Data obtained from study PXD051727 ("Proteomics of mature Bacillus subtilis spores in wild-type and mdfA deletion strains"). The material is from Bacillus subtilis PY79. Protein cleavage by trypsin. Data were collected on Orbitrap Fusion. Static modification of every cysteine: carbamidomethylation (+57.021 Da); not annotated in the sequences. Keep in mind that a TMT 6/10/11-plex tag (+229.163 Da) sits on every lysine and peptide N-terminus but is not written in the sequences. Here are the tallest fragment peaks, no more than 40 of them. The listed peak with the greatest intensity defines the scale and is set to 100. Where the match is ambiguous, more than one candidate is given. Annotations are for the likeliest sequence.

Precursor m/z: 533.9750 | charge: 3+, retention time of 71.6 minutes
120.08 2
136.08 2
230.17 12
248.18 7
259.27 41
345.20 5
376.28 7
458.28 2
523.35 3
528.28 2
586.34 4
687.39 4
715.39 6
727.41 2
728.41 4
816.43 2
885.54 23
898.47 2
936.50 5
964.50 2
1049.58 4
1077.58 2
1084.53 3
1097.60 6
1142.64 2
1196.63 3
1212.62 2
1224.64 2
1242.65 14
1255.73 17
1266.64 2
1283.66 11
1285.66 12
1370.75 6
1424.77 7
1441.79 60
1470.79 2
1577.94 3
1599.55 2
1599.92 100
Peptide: none found